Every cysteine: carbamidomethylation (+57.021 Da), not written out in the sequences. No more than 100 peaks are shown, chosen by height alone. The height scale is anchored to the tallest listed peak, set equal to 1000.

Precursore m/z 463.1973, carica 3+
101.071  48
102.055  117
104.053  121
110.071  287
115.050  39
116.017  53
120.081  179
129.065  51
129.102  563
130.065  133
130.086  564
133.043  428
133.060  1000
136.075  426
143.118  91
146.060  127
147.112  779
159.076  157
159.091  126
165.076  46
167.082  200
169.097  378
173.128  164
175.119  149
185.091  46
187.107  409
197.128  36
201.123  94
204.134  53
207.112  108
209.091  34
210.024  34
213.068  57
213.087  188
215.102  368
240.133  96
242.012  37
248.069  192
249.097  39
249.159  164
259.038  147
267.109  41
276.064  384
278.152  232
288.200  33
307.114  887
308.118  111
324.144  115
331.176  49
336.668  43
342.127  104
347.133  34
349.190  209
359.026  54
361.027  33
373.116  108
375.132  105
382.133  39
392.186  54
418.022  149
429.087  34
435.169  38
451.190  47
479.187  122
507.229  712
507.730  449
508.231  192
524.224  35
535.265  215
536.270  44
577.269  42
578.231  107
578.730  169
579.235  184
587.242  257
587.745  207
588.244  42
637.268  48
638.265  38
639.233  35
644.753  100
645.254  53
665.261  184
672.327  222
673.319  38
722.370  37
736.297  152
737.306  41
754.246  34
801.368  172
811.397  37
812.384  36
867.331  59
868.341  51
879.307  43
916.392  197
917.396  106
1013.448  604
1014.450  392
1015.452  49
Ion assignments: 102.06: imm. E; 104.05: imm. M; 110.07: imm. H; 129.10: y1-H2O; 130.09: y1-NH3; 133.04: imm. C(cam); 147.11: y1; 159.09: imm. W; 187.11: a2; 215.10: b2; 278.15: y2; 331.18: y3-H2O; 336.67: y5++; 342.13: int PDE; 349.19: y3; 373.12: int DCP; 375.13: b3; 382.13: int DEH; 392.19: y6-H2O++; 479.19: int PDEH; 507.23: y8++; 507.73: y8++ iso1; 508.23: y8++ iso2; 524.22: int EHWA; 535.27: y4; 536.27: y4 iso1; 578.23: y9-H2O++; 578.73: y9-NH3++; 579.24: y9-NH3++ iso1; 587.24: y9++; 587.75: y9++ iso1; 588.24: y9++ iso2; 644.75: y10++; 645.25: y10++ iso1; 665.26: int PDEHW; 672.33: y5; 801.37: y6; 916.39: y7; 917.40: y7 iso1; 1013.45: y8; 1014.45: y8 iso1; 1015.45: y8 iso2
Candidate sequences: {"VDCPDEHWAMK": "firm, 99%"}
Theoretical neutral mass: 1386.5697 Da; Intensity explained: 57%; Bonds covered: 10 of 10; Measured neutral mass: 1386.570 Da

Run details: Organism of origin: Homo sapiens. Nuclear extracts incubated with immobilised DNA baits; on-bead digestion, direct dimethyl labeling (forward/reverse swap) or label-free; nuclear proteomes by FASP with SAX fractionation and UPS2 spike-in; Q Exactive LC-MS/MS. Conditions of this sample: strain: K562; treatment: none (nuclear proteome); extract: nuclear extract, FASP digest; method: label-free, SAX fractionation; fraction: SAX pH 5. The fragmentation method was HCD.